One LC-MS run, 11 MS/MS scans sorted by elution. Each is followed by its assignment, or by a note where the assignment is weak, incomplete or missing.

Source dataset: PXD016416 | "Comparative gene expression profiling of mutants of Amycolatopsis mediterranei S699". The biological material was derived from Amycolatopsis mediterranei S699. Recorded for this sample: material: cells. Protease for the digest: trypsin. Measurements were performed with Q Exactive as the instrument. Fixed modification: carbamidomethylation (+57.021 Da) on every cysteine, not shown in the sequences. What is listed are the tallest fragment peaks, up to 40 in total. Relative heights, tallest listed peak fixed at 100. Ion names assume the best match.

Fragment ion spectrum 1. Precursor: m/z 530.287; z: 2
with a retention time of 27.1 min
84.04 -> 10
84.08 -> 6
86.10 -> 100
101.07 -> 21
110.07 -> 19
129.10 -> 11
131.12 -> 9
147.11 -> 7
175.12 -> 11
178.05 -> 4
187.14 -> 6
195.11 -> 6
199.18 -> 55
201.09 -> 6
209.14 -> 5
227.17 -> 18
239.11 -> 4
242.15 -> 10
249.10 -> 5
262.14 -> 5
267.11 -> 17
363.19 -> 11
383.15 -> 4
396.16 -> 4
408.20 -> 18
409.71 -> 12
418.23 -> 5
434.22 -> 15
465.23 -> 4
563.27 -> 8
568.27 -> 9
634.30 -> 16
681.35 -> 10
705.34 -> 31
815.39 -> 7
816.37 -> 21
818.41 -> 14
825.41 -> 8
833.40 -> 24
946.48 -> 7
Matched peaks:
147.11 → y1 +K
262.14 → y2 +D
363.19 → y3 +T
434.22 → y4 +A
563.27 → y5 +E
634.30 → y6 +A
705.34 → y7 +A
833.40 → y8 +Q
946.48 → y9 +L
227.17 → b2 +IL
129.10 → y1-18
815.39 → y8-18
816.37 → y8-17
408.20 → y8-18(2+)
465.23 → y9-17(2+)
199.18 → a2
201.09 → internal-AE
242.15 → internal-LQ
84.04 → imm. E-18
84.08 → imm. K-17
86.10 → imm. L/I
101.07 → imm. Q
Proposed peptide: ILQAAEATDK - 0.99
Cleavages seen: 9 of 9
From protein: Thioredoxin reductase (RAM_07470, A0A9R0U6U9)
Residues: 182-191
Organism: Amycolatopsis mediterranei

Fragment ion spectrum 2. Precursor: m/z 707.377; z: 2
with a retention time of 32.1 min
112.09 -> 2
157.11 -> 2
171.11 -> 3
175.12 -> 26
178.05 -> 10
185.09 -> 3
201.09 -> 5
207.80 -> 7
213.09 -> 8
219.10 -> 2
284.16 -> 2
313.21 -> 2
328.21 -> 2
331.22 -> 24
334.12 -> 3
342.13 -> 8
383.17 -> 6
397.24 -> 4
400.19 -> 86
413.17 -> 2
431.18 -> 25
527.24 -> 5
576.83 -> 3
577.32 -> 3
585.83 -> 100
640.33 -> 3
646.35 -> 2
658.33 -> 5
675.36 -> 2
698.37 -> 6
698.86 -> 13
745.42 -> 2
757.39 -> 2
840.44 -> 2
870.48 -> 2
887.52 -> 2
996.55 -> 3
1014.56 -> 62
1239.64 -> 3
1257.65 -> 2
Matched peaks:
175.12 → y1 +R
1014.56 → y10
1257.65 → y13 +AGD
400.19 → b4
1239.64 → b13
157.11 → y1-18
996.55 → y10-18
383.17 → b4-17
698.37 → parent-18(2+)
698.86 → parent-17(2+)
171.11 → internal-VA
185.09 → internal-PS
213.09 → internal-DP
284.16 → internal-PSV
397.24 → internal-PSVL
112.09 → imm. R-17
Proposed peptide: RAGDPSVLVAASDR - 0.60 / another sequence or form - 0.40

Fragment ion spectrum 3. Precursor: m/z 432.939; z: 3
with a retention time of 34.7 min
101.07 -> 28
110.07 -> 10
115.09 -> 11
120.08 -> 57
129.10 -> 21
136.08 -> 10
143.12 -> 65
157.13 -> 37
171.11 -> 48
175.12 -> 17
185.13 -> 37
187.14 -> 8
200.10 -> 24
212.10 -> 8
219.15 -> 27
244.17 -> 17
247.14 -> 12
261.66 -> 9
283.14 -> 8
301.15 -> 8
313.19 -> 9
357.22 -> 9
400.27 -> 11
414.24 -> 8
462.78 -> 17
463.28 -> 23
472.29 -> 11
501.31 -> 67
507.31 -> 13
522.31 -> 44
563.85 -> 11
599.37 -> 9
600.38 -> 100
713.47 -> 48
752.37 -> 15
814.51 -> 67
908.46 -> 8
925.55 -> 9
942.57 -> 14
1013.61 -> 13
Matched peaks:
244.17 → y2 +PK
400.27 → y3 +R
501.31 → y4 +T
600.38 → y5 +V
713.47 → y6 +L
814.51 → y7 +T
942.57 → y8 +Q
1013.61 → y9 +A
507.31 → y9(2+)
563.85 → y10(2+) +L
599.37 → y11(2+) +A
171.11 → b2 +VA
129.10 → y1-18
925.55 → y8-17
462.78 → y8-18(2+)
463.28 → y8-17(2+)
143.12 → a2
157.13 → internal-AL-28
185.13 → internal-AL
200.10 → internal-AQ
283.14 → internal-AQT-18
301.15 → internal-AQT
313.19 → internal-LAQ
357.22 → internal-VTR
101.07 → imm. Q
Proposed peptide: VALAQTLVTRPK - 0.99
Cleavages seen: 10 of 11
From protein: Sulfonate/nitrate/taurine ABC transporter ATPase (RAM_01300, A0A9R0NQI2)
Residues: 146-157
Organism: Amycolatopsis mediterranei

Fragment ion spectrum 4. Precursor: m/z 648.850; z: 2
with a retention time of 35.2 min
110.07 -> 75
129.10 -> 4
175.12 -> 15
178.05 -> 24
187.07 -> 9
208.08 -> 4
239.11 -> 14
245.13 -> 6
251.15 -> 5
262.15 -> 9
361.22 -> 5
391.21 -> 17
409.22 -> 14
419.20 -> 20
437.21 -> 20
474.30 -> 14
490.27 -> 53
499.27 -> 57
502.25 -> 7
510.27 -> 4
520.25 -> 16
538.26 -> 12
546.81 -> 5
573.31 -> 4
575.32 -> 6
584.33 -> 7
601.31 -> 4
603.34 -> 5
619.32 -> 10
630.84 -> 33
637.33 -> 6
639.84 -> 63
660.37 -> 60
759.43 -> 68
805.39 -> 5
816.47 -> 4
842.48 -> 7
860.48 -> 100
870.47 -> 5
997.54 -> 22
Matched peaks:
175.12 → y1 +R
262.15 → y2 +S
361.22 → y3 +V
474.30 → y4 +L
603.34 → y5 +E
660.37 → y6 +G
759.43 → y7 +V
860.48 → y8 +T
997.54 → y9 +H
499.27 → y9(2+)
584.33 → y11(2+) +GI
187.07 → b2 +EG
437.21 → b4 +IH
538.26 → b5 +T
637.33 → b6 +V
245.13 → y2-17
842.48 → y8-18
490.27 → y9-18(2+)
546.81 → y10-18(2+)
575.32 → y11-18(2+)
419.20 → b4-18
520.25 → b5-18
619.32 → b6-18
805.39 → b8-18
409.22 → a4
510.27 → a5
639.84 → parent-18(2+)
239.11 → internal-HT
251.15 → internal-IH
110.07 → imm. H
Proposed peptide: EGIHTVGELVSR - 0.99
Cleavages seen: 11 of 11
From protein: DNA-directed RNA polymerase subunit alpha (rpoA, A0A9R0NRB7)
Residues: 267-278
Organism: Amycolatopsis mediterranei

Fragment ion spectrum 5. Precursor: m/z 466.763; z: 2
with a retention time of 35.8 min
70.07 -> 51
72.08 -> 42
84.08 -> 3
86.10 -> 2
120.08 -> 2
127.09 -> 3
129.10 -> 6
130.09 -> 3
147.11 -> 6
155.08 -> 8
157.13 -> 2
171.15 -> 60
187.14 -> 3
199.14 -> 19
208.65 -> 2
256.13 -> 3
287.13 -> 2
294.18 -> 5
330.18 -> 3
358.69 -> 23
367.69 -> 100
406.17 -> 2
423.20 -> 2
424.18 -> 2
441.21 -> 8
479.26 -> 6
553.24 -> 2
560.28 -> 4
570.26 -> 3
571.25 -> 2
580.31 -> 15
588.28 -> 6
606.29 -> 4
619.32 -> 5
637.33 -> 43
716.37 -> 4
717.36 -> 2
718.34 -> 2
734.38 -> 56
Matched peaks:
147.11 → y1 +K
294.18 → y2 +F
479.26 → y4 +GQ
580.31 → y5 +T
637.33 → y6 +G
734.38 → y7 +P
367.69 → y7(2+)
199.14 → b2 +VV
129.10 → y1-18
130.09 → y1-17
619.32 → y6-18
716.37 → y7-18
717.36 → y7-17
358.69 → y7-18(2+)
171.15 → a2
127.09 → internal-PG-28
155.08 → internal-PG
256.13 → internal-PGT
287.13 → internal-TGQ
441.21 → internal-PGTGQ
588.28 → internal-PGTGQF
70.07 → imm. P
72.08 → imm. V
84.08 → imm. K-17
120.08 → imm. F
Proposed peptide: VVPGTGQFK - 0.99
Cleavages seen: 6 of 8
From protein: Small ribosomal subunit protein uS9 (rpsI, A0A9R0U647)
Residues: 78-86
Organism: Amycolatopsis mediterranei

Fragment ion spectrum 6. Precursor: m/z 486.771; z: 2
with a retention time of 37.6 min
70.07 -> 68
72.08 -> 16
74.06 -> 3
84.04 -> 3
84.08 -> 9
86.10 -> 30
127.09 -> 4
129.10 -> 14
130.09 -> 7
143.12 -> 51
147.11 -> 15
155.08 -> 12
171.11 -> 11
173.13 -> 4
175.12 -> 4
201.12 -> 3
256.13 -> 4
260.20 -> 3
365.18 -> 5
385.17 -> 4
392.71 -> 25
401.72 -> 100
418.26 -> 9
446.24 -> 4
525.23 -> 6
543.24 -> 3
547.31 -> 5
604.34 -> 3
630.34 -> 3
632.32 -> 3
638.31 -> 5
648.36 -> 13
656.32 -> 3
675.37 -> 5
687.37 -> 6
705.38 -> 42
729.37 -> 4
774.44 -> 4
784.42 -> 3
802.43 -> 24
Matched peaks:
147.11 → y1 +K
260.20 → y2 +L
418.26 → y4 +GT
547.31 → y5 +E
648.36 → y6 +T
705.38 → y7 +G
802.43 → y8 +P
401.72 → y8(2+)
171.11 → b2 +GL
129.10 → y1-18
130.09 → y1-17
630.34 → y6-18
687.37 → y7-18
784.42 → y8-18
392.71 → y8-18(2+)
143.12 → a2
127.09 → internal-PG-28
155.08 → internal-PG
385.17 → internal-PGTE
543.24 → internal-PGTEGT
70.07 → imm. P
74.06 → imm. T
84.04 → imm. E-18
84.08 → imm. K-17
86.10 → imm. L/I
Proposed peptide: GLPGTEGTLK - 0.99
Cleavages seen: 7 of 9
From protein: Small ribosomal subunit protein bS16 (rpsP, A0A9R0NTQ6)
Residues: 85-94
Organism: Amycolatopsis mediterranei

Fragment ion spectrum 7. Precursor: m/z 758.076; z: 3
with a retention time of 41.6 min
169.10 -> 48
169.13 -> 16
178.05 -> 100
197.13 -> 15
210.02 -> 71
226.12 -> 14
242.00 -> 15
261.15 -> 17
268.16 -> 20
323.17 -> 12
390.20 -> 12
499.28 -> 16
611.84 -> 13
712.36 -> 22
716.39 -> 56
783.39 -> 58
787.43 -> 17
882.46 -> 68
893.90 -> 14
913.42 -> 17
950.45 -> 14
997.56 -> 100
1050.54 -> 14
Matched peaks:
716.39 → y6
787.43 → y7 +A
997.56 → y9 +PL
499.28 → y9(2+)
611.84 → y12(2+) +PGA
712.36 → b7
783.39 → b8 +A
882.46 → b9 +V
1050.54 → b11 +PA
169.10 → internal-PA
169.13 → internal-VP-28
197.13 → internal-VP
226.12 → internal-APG
268.16 → internal-AVP
323.17 → internal-PAPG
Proposed peptide: STTTHAIAVPAPGAPLAPTTIER - 0.90
Cleavages seen: 7 of 22
From protein: alcohol dehydrogenase (NADP(+)) (RAM_02285, A0A9R0U5V7)
Residues: 2-24
Organism: Amycolatopsis mediterranei

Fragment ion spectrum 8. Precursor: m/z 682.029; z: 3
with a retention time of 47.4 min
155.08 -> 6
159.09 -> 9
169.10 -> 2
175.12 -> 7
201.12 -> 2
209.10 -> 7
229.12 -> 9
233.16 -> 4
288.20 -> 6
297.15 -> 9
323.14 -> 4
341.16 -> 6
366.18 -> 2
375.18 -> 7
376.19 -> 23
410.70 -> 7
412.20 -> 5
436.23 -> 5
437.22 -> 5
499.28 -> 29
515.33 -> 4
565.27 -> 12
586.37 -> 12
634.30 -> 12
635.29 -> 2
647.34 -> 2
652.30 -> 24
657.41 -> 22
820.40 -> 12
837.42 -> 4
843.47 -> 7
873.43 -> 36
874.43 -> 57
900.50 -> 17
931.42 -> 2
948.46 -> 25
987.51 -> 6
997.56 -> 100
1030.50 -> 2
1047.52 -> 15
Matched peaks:
175.12 → y1 +R
288.20 → y2 +L
515.33 → y4 +QV
586.37 → y5 +A
657.41 → y6 +A
843.47 → y7 +W
900.50 → y8 +G
997.56 → y9 +P
499.28 → y9(2+)
209.10 → b2 +AH
323.14 → b3 +N
436.23 → b4 +L
565.27 → b5 +E
652.30 → b6 +S
375.18 → b7(2+) +P
820.40 → b8 +A
410.70 → b8(2+)
948.46 → b9 +Q
1047.52 → b10 +V
634.30 → b6-18
366.18 → b7-18(2+)
931.42 → b9-17
1030.50 → b10-17
155.08 → internal-PG
169.10 → internal-PA
297.15 → internal-PAQ
341.16 → internal-PGW
412.20 → internal-PGWA
159.09 → imm. W
Proposed peptide: AHNLESPAQVPGWAAQVLR - 0.99
Cleavages seen: 16 of 18
From protein: UDP-N-acetylglucosamine 2-epimerase (RAM_45705, A0A9R0UE48)
Residues: 67-85
Organism: Amycolatopsis mediterranei

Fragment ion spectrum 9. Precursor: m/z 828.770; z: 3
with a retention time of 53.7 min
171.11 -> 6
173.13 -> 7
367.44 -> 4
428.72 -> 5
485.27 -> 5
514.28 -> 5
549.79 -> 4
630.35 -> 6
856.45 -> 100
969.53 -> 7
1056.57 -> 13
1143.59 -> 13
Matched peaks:
630.35 → y6
856.45 → y8 +PE
428.72 → y8(2+)
969.53 → y9 +L
1056.57 → y10 +S
1143.59 → y11 +S
171.11 → b2 +GL
485.27 → b5 +VNT
Proposed peptide: GLVNTDTGGVLAAATSSLPEEIGGVR - 0.90
Cleavages seen: 7 of 25
From protein: Trehalose-phosphatase/glycoside hydrolase (RAM_44495, A0A9R0UDW9)
Residues: 489-514
Organism: Amycolatopsis mediterranei

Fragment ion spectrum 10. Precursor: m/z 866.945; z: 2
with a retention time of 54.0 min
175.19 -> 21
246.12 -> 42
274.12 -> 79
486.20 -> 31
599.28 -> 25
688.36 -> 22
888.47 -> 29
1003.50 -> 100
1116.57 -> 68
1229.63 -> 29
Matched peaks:
688.36 → y6
888.47 → y8 +TV
1003.50 → y9 +D
1116.57 → y10 +L
274.12 → b2 +SW
486.20 → b4-18
599.28 → b5-18
246.12 → a2
Proposed peptide: SWTELLDTVNGQLEK - 0.90
Cleavages seen: 5 of 14
From protein: Transaldolase (tal, A0A9R0NVB3)
Residues: 353-367
Organism: Amycolatopsis mediterranei

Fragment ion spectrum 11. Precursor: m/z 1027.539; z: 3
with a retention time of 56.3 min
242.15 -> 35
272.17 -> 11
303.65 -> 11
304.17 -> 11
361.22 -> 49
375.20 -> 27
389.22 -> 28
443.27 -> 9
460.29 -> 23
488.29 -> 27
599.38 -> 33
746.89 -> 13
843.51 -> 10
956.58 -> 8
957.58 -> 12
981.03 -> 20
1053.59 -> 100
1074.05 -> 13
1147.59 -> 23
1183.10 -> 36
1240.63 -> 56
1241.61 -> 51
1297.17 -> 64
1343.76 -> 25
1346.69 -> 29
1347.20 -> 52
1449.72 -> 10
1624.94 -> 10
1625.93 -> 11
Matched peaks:
272.17 → y2 +PR
599.38 → y5 +LLT
1053.59 → y9
746.89 → y13(2+)
981.03 → y18(2+)
1074.05 → y20(2+) +AD
1147.59 → y21(2+) +F
1183.10 → y22(2+) +A
1240.63 → y23(2+) +D
1297.17 → y24(2+) +L
1346.69 → y25(2+) +V
242.15 → b3 +LAG
389.22 → b4 +F
488.29 → b5 +V
1241.61 → b24(2+)
361.22 → a4
460.29 → a5
304.17 → internal-GFV
375.20 → internal-AGFV
Proposed peptide: LAGFVLDAFADRPGSAPINDPELDLLTPR - 0.90
Cleavages seen: 12 of 28
From protein: Two-component system response regulator (RAM_04025, A0A9R0NRG2)
Residues: 141-169
Organism: Amycolatopsis mediterranei